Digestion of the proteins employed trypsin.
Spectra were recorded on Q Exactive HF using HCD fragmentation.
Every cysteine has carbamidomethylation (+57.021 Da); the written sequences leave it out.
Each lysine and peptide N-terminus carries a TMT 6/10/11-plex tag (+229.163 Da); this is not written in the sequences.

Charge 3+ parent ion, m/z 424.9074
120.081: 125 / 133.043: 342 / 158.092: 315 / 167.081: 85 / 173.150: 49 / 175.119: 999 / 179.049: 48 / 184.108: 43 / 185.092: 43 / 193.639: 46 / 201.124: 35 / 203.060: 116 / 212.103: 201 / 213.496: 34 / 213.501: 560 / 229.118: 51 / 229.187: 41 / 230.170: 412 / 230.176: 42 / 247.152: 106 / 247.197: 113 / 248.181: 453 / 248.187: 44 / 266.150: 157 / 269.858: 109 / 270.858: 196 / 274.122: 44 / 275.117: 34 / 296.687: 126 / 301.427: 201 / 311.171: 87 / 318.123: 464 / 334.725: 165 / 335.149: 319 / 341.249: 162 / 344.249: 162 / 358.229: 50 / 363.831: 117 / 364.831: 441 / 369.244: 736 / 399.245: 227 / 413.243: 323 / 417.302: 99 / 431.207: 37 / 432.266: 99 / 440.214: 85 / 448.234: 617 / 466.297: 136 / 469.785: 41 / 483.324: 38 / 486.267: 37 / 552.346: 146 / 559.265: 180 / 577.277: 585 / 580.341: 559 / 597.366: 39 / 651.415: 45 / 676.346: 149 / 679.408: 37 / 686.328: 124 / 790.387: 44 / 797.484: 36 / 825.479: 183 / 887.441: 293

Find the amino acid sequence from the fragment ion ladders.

Precursor m/z 424.9074 at 3+ works out to 1271.700 Da neutral mass.

y series, reading in from the C-terminus, initial value water plus a proton (19.018):
y1 175.119: +156.101 = R
y2 335.149: +160.030 = C(+57.02)
y3 448.234: +113.085 = L/I
y4 577.277: +129.043 = E
y5 676.346: +99.069 = V
y6 790.387: +114.041 = N
y7 887.441: +97.054 = P
Last y ion to whole peptide (MH+): 385.27 = R with the terminal +229.16

The b series goes from the N-terminus, and its starting value is a proton (1.007):
b2 483.324: +482.317 = maybe P + R, after taking off the terminal +229.16; order not shown
b3 597.366: +114.042 = N
b5 825.479: +228.113 = maybe D + L/I, or E + V, or M + P; order not shown
Interval from the last b ion to the full peptide (MH+ less H2O): 429.22 = unidentified residues

The matched sequence, RPNVELCR, has a theoretical mass of 1271.697 Da. Telling L from I takes more than these masses.

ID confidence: very strong, 99%
Annotation: y(1) at 175.119 | y(3) at 448.234 | y(4) at 577.277 | b(3)-NH3 at 580.341 | y(2)-NH3 at 318.123 | tag ion at 230.170 | Imm-C(cam) at 133.043 | b(5)++ at 413.243 | y(2) at 335.149 | y(1)-NH3 at 158.092 | y(7) at 887.441 | PN internal at 212.103 | b(5) at 825.479 | y(4)-H2O at 559.265 | y(5) at 676.346 | b(2)-NH3 at 466.297 | PNV internal at 311.171 | PNVE internal at 440.214 | VE internal at 229.118 | b(1)++ at 193.639 | LC internal at 274.122 | y(6) at 790.387 | PN-CO internal at 184.108 | b(6)++ at 469.785 | b(3) at 597.366 | b(2) at 483.324 | y(3)-NH3 at 431.207 | b(4)-NH3 at 679.408 | a(5) at 797.484 | VE-CO internal at 201.124